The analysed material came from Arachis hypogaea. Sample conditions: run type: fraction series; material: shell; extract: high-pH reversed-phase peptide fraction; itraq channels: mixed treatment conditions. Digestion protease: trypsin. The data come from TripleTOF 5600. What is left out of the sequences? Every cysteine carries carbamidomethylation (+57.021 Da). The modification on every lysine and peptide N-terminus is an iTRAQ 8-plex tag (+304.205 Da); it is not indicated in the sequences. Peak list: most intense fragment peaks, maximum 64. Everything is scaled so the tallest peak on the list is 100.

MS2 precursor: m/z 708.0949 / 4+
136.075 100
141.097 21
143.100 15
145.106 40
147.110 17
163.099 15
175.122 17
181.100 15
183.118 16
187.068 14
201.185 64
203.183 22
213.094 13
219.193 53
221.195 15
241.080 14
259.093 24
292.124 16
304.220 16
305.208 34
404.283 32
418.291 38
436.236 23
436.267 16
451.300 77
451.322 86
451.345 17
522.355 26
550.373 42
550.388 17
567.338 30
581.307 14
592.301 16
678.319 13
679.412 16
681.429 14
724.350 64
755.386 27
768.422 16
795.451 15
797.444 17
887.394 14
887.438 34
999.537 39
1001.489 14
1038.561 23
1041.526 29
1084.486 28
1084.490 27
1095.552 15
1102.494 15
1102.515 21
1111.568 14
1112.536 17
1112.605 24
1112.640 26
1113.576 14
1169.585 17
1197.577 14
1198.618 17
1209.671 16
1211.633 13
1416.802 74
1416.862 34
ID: MSSNYNTIGEYQVTEEEVK (prob. 90%)
Mods: only the fixed ones
Formula: C108[13C]14H193N29[15N]2O43S
Backbone bonds with an ion: 7 of 18
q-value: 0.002
Organism: Arachis hypogaea
Residues the ladder does not order: S2-N4, N6-T7, I8-V13, T14-E17
What each peak is:
ion	m/z
immonium Y	136.075
y1	451.322
y2	550.388
b3-H2O	592.301
b4	724.350
b5	887.438
y6	1038.561
b7-H2O	1084.490
b7	1102.515
y18^2	1197.577